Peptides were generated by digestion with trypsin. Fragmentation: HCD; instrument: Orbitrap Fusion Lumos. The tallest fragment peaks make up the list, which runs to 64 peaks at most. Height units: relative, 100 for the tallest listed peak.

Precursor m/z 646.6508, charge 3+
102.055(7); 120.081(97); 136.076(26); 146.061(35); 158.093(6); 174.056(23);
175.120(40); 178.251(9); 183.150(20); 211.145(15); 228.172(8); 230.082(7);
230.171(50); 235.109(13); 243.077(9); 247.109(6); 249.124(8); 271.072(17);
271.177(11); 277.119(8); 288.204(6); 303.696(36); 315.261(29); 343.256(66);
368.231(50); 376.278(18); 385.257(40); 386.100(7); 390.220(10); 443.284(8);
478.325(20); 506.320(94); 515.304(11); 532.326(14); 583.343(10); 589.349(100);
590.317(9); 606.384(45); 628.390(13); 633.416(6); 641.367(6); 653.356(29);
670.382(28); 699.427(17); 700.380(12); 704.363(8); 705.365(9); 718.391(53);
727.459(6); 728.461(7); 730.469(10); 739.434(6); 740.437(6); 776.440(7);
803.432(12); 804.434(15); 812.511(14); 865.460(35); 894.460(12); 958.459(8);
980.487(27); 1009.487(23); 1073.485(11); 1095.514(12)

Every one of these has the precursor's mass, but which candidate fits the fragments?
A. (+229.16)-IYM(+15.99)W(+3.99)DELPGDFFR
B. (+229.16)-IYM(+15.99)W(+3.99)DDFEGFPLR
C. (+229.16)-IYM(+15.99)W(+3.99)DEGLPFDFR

Final answer: B, (+229.16)-IYM(+15.99)W(+3.99)DDFEGFPLR. Match counts for b and y ions: 7 for A, 14 for B and 7 for C.

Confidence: 90%
Assigned peaks:
ion	m/z
y1	175.120
y2	288.204
y3	385.257
y4	532.326
y5	589.349
y6	718.391
y7	865.460
y8	980.487
y9	1095.514
b1	343.256
b2	506.320
b3	653.356
b5	958.459
b6	1073.485
y1-NH3	158.093
y2-NH3	271.177
y3-NH3	368.231
y4-NH3	515.304
y6-H2O	700.380
b5-CH4SO	894.460
b6-CH4SO	1009.487
a1	315.261
a2	478.325
internal PL-CO	183.150
internal PL	211.145
internal FE-CO	249.124
internal FE	277.119
imm(E)	102.055
imm(F)	120.081
imm(Y)	136.076
intact tag	230.171